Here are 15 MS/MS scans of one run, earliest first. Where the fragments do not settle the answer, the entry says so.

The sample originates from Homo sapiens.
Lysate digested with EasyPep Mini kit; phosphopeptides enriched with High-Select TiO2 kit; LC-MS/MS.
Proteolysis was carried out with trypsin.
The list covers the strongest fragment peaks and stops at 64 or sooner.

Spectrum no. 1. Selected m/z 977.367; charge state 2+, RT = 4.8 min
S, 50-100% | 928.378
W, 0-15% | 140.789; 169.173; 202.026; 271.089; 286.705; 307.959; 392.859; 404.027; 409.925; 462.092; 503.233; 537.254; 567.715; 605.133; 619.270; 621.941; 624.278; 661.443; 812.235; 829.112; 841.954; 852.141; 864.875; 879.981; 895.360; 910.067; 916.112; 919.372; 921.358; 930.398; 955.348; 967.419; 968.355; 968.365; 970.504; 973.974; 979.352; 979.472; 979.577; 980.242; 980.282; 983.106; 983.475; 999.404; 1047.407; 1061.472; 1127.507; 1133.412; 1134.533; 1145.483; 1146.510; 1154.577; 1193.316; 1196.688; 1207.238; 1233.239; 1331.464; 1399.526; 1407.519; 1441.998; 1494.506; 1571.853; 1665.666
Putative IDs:
#1 RGS[+79.9663]SSSSPEHS[+79.9663]ASSDSTK (20%)
#2 RGSS[+79.9663]SSSPEHS[+79.9663]ASSDSTK (20%)
#3 RGSSS[+79.9663]SSPEHS[+79.9663]ASSDSTK (15%)
#4 RGSSSSS[+79.9663]PEHS[+79.9663]ASSDSTK (10%)
Fragment ions for the leading candidate: y5 at 537.254, y6 at 624.278, y13 at 1399.526, b9 at 955.348, y11-H3PO4 at 1127.507, precursor-H3PO4²⁺ at 928.378, precursor-H2O²⁺ at 968.355

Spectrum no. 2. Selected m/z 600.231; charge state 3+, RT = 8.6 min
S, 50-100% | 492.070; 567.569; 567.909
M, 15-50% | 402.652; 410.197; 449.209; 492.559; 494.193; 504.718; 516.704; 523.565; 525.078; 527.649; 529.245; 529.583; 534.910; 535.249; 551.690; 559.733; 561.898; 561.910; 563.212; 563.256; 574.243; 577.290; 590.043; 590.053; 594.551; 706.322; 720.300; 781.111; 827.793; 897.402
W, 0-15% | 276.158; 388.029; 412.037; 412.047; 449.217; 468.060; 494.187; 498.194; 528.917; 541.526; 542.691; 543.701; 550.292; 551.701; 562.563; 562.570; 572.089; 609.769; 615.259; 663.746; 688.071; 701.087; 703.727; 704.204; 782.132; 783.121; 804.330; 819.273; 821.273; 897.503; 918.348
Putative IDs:
#1 RHDS[+79.9663]VENS[+79.9663]DSHVEK (95%)
Fragment ions: y2 at 276.158, y8²⁺ at 498.194, b6²⁺ at 402.652, b7 at 918.348, y8-H3PO4 at 897.402, y8-H3PO4²⁺ at 449.209, y10-H3PO4²⁺ at 563.256, b5-H3PO4 at 577.290, b6-H3PO4 at 706.322, b8-H3PO4²⁺ at 494.187, b9-H3PO4²⁺ at 551.701, b11-H3PO4²⁺ at 663.746, b11-H2O²⁺ at 703.727, precursor-H3PO4³⁺ at 567.569, precursor-NH3³⁺ at 594.551, precursor-H3PO4³⁺ isotope at 567.909

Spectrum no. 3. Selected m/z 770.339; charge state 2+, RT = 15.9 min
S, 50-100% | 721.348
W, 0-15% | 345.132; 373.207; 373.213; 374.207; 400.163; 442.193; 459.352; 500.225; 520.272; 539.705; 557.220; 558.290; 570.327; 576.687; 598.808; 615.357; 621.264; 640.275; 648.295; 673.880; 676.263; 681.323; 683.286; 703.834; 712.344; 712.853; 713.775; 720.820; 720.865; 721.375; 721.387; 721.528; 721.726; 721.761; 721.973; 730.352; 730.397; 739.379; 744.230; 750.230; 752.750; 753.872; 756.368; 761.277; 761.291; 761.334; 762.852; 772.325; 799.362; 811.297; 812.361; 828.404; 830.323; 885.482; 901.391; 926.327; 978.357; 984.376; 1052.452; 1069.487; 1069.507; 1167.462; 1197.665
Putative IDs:
#1 AAS[+79.9663]DTERDGLAPEK (90%)
Fragment ions: y3 at 373.207, y8 at 885.482, y10²⁺ at 558.290, b7 at 811.297, b8 at 926.327, b11 at 1167.462, y7-NH3 at 712.344, b6-H3PO4 at 557.220, b10-H2O²⁺ at 539.705, b11-H3PO4 at 1069.487, b13-H3PO4²⁺ at 648.295, precursor-H3PO4²⁺ at 721.348, precursor-H2O²⁺ at 761.334

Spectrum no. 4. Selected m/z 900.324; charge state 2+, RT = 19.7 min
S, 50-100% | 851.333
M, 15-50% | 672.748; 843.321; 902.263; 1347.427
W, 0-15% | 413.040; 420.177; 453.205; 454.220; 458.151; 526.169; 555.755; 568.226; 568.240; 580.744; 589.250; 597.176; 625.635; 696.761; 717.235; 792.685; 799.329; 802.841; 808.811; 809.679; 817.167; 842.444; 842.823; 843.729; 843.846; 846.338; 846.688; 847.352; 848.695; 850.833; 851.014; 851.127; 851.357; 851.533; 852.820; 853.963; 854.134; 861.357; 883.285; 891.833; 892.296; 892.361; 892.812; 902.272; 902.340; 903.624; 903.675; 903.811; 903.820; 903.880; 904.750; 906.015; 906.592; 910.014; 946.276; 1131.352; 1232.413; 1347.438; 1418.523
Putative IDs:
#1 NVY[+79.9663]SSS[+79.9663]RYDDYDR (25%)
#2 NVY[+79.9663]S[+79.9663]SSRYDDYDR (25%)
#3 NVY[+79.9663]SS[+79.9663]SRYDDYDR (20%)
#4 NVY[+79.9663]SSSRY[+79.9663]DDYDR (5%)
Fragment ions for the leading candidate: y3 at 453.205, y4 at 568.240, y6 at 846.338, b9 at 1232.413, b10 at 1347.427, b4-H2O at 526.169, precursor-H3PO4²⁺ at 851.333

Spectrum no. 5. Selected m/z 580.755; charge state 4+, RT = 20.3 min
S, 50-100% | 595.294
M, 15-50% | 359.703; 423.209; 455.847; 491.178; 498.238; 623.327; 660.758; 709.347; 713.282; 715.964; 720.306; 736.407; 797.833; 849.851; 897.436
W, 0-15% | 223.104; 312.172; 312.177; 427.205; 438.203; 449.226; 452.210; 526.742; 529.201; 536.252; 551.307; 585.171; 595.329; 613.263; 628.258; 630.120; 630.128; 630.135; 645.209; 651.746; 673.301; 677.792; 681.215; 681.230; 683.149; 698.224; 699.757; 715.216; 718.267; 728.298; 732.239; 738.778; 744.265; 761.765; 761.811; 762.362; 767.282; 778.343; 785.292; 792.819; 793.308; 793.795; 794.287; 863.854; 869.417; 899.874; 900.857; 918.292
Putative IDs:
#1 RHEVTIC[+57.0215]NY[+79.9663]EASANPADHR (70%)
#2 RHEVTIC[+57.0215]NYEAS[+79.9663]ANPADHR (25%)
Fragment ions for the leading candidate: y2 at 312.177, y3 at 427.205, y4 at 498.238, y5 at 595.294, y6 at 709.347, y15²⁺ at 899.874, b3 at 423.209, b5 at 623.327, b5²⁺ at 312.172, b6 at 736.407, b18³⁺ at 715.964, y7-H2O at 762.362, b6-H2O²⁺ at 359.703, b12-H2O²⁺ at 761.811, b13-NH3²⁺ at 797.833, a5 at 595.329

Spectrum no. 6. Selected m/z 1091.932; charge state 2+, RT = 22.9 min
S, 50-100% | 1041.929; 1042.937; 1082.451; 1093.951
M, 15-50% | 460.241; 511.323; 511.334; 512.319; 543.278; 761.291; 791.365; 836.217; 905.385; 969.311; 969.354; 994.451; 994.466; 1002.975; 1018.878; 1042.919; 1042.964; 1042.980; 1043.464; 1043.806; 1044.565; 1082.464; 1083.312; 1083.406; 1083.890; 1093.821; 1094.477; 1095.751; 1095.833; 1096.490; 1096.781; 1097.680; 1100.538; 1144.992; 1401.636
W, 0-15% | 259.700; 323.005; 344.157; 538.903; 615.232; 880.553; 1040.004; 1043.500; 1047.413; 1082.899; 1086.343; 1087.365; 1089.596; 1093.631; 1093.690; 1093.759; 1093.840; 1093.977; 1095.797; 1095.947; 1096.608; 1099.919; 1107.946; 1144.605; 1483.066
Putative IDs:
#1 YRS[+79.9663]QS[+79.9663]GEDESMNQPGPIK (80%)
#2 Y[+79.9663]RSQS[+79.9663]GEDESMNQPGPIK (5%)
Fragment ions for the leading candidate: y5 at 511.323, y10 at 1100.538, y13 at 1401.636, b4 at 615.232, b8 at 1083.312, b17²⁺ at 1018.878, precursor-H3PO4²⁺ at 1042.937, precursor-NH3²⁺ at 1083.406

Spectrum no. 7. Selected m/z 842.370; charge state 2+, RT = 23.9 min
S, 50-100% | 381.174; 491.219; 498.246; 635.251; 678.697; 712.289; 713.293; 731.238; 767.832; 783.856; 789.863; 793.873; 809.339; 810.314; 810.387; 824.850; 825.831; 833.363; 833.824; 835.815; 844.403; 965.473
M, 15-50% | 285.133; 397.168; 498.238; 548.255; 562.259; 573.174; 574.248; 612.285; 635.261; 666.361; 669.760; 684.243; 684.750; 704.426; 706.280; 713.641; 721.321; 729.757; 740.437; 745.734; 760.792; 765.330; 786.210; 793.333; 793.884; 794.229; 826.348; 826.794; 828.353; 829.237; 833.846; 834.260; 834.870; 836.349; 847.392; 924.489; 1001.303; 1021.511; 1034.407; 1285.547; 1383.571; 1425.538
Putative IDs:
#1 HFNVNTDY[+79.9663]QNPVR (90%)
Fragment ions: y10 at 1285.547, b2 at 285.133, b4 at 498.246, b5 at 612.285, b7 at 828.353, precursor-H2O²⁺ at 833.363, precursor-NH3²⁺ at 833.846

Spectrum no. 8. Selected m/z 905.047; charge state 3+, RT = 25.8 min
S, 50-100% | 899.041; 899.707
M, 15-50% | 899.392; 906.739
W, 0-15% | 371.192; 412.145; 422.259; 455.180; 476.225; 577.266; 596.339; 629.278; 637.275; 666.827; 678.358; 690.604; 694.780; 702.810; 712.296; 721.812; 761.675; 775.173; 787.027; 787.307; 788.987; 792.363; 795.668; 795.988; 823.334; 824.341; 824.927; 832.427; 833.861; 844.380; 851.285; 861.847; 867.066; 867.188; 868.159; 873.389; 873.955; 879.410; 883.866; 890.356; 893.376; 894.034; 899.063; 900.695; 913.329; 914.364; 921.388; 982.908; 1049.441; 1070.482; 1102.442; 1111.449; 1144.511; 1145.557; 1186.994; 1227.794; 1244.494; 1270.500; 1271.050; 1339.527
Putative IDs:
#1 QVQHEESTEGEADHSGY[+79.9663]AGELGFR (60%)
Fragment ions: y6 at 678.358, y9 at 1049.441, y11²⁺ at 637.275, y12²⁺ at 694.780, y15²⁺ at 823.334, y20-NH3²⁺ at 1102.442, b4-NH3 at 476.225, b8-H2O at 921.388, b13-NH3²⁺ at 712.296, b15-NH3²⁺ at 824.341, precursor-H2O³⁺ at 899.041, internal-AGEL at 371.192

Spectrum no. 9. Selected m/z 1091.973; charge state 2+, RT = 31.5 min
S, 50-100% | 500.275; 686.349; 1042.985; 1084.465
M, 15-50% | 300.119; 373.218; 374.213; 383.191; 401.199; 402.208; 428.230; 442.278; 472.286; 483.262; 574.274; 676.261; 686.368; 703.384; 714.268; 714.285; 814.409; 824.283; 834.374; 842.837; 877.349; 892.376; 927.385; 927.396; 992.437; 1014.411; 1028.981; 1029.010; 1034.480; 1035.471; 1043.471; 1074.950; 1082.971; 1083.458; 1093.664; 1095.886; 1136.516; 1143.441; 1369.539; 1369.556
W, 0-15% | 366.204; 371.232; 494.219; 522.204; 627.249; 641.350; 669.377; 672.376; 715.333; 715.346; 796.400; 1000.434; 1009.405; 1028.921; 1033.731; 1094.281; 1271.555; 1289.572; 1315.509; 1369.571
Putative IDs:
#1 LSEAVWQPEEHYSSS[+79.9663]PEK (50%)
#2 LSEAVWQPEEHYSS[+79.9663]SPEK (25%)
#3 LSEAVWQPEEHYS[+79.9663]SSPEK (20%)
Fragment ions for the leading candidate: y5 at 627.249, y6 at 714.268, y7 at 877.349, y8 at 1014.411, y9 at 1143.441, y11 at 1369.539, y15²⁺ at 927.385, b4 at 401.199, b5 at 500.275, b6 at 686.349, b7 at 814.409, y4-H2O at 522.204, y11-H3PO4 at 1271.555, y11-H2O²⁺ at 676.261, b4-H2O at 383.191, b7-H2O at 796.400, b11-NH3 at 1289.572, precursor-H3PO4²⁺ at 1042.985, precursor-H2O²⁺ at 1082.971, precursor-NH3²⁺ at 1083.458

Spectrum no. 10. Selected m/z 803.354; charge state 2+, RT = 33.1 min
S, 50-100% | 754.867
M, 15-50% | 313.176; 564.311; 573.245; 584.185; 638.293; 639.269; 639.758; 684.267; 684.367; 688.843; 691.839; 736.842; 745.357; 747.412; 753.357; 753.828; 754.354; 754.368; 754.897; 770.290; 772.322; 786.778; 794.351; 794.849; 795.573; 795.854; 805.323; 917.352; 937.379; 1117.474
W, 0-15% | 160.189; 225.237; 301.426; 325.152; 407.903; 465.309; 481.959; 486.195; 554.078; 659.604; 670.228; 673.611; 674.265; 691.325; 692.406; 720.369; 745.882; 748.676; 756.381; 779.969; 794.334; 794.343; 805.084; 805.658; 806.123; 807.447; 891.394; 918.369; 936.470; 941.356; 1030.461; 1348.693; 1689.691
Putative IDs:
#1 C[+57.0215]QSLT[+79.9663]EDLEFRK (75%)
#2 C[+57.0215]QS[+79.9663]LTEDLEFRK (10%)
Fragment ions for the leading candidate: y5 at 692.406, y6 at 807.447, y7 at 936.470, y8 at 1117.474, b5 at 670.228, precursor-H3PO4²⁺ at 754.368, precursor-H2O²⁺ at 794.351, precursor-NH3²⁺ at 794.849

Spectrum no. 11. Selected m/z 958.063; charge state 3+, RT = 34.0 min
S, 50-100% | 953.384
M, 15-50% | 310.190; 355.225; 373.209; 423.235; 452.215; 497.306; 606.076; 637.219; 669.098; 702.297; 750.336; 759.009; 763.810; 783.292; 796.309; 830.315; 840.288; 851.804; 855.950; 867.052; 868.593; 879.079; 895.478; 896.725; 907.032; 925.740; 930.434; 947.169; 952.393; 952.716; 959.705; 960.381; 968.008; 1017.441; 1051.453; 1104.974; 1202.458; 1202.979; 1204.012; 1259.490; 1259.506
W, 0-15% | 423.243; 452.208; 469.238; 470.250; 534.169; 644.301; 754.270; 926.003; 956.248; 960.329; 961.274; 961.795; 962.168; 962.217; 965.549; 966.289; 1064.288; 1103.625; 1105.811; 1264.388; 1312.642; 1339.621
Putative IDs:
#1 GPSLNPVLDY[+79.9663]DHGSRSQESGY[+79.9663]YDR (15%)
#2 GPSLNPVLDY[+79.9663]DHGSRSQESGYY[+79.9663]DR (10%)
#3 GPSLNPVLDYDHGSRS[+79.9663]QESGY[+79.9663]YDR (10%)
#4 GPSLNPVLDYDHGSRS[+79.9663]QESGYY[+79.9663]DR (5%)
Fragment ions for the leading candidate: y6 at 840.288, y19²⁺ at 1202.458, y20²⁺ at 1259.490, b5 at 469.238, b5-NH3 at 452.215, b19-H2O²⁺ at 1051.453, precursor-NH3³⁺ at 952.393

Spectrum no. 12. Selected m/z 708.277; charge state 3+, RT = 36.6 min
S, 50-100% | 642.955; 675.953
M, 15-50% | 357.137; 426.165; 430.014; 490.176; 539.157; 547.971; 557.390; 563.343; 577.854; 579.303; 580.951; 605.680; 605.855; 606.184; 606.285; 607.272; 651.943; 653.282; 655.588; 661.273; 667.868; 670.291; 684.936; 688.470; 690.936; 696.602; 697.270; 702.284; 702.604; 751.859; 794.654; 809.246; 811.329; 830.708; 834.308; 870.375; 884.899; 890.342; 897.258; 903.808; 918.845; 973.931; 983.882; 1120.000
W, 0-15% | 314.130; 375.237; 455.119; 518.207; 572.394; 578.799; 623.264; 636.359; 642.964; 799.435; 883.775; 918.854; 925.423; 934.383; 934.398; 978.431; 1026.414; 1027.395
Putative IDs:
#1 ASES[+79.9663]S[+79.9663]SEEKDDYEIFVK (15%)
#2 AS[+79.9663]ESS[+79.9663]SEEKDDYEIFVK (10%)
#3 ASES[+79.9663]SS[+79.9663]EEKDDYEIFVK (10%)
#4 ASES[+79.9663]SSEEKDDY[+79.9663]EIFVK (10%)
Fragment ions for the leading candidate: y9²⁺ at 578.799, y15³⁺ at 655.588, b4 at 455.119, b10²⁺ at 605.680, b13²⁺ at 809.246, y3-H2O at 375.237, b4-H3PO4 at 357.137, b9-H2O²⁺ at 539.157, b15-H3PO4²⁺ at 890.342, precursor-H2O³⁺ at 702.284, precursor-NH3³⁺ at 702.604, b10²⁺ isotope at 606.184

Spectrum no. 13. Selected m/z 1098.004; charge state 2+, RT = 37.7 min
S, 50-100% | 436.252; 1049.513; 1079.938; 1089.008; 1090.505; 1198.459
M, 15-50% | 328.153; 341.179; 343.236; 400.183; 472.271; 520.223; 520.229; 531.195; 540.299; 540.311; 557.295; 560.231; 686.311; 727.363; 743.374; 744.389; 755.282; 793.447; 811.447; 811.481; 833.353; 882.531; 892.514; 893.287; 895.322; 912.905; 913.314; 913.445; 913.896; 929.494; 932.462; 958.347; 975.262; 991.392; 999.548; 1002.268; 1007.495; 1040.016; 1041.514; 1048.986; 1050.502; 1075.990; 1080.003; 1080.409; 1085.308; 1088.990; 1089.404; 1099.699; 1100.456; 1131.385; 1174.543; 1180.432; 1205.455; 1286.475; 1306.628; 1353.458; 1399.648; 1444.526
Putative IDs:
#1 LGSLTPEIVST[+79.9663]PSSPEEEDK (45%)
#2 LGSLTPEIVSTPS[+79.9663]SPEEEDK (20%)
#3 LGSLTPEIVSTPSS[+79.9663]PEEEDK (15%)
#4 LGSLTPEIVS[+79.9663]TPSSPEEEDK (10%)
Fragment ions for the leading candidate: y4 at 520.223, y7 at 833.353, y10 at 1198.459, y16²⁺ at 912.905, b5 at 472.271, b8 at 811.447, y10-H3PO4 at 1100.456, y10-H2O at 1180.432, y13-H3PO4 at 1399.648, b8-H2O at 793.447, b9-H2O at 892.514, precursor-H2O²⁺ at 1088.990

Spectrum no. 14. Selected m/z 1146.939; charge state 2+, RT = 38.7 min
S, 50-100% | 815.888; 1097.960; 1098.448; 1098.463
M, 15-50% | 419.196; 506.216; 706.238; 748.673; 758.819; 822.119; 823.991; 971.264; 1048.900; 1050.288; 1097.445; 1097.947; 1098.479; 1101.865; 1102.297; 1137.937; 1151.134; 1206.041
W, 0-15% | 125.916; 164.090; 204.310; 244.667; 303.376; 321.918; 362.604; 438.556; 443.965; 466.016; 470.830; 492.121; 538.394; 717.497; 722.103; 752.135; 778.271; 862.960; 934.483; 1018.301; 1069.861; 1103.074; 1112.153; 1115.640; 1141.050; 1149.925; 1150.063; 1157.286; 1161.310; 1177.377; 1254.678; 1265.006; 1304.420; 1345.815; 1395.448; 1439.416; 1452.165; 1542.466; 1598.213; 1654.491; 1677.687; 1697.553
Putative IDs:
#1 T[+79.9663]PLSFTNPLHSDDS[+79.9663]DSDER (20%)
#2 T[+79.9663]PLSFTNPLHS[+79.9663]DDSDSDER (15%)
#3 TPLSFTNPLHS[+79.9663]DDS[+79.9663]DSDER (10%)
Fragment ions for the leading candidate: y3 at 419.196, y4 at 506.216, y8 at 1018.301, precursor-H3PO4²⁺ at 1097.947, precursor-H2O²⁺ at 1137.937, precursor-H3PO4²⁺ isotope at 1098.448

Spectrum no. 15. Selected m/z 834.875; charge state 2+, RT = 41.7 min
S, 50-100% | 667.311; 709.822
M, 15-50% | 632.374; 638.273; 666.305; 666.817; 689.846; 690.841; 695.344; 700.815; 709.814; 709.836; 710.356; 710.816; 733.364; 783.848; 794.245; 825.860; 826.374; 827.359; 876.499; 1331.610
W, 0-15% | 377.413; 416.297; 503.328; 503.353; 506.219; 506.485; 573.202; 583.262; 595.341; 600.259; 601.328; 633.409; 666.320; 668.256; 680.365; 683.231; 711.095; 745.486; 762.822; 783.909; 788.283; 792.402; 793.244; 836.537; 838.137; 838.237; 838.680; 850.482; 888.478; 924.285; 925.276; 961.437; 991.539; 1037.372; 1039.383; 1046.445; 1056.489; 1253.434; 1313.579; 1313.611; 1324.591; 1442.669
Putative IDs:
#1 SYSPY[+79.9663]DMLESIRK (99%)
Fragment ions: y3 at 416.297, y4 at 503.328, y5 at 632.374, y7 at 876.499, y8 at 991.539, y10 at 1331.610, y10²⁺ at 666.305, y11²⁺ at 709.822, b6 at 793.244, b7 at 924.285, b8 at 1037.372, b10 at 1253.434, y10-H2O at 1313.611, y11-H2O²⁺ at 700.815, precursor-H2O²⁺ at 825.860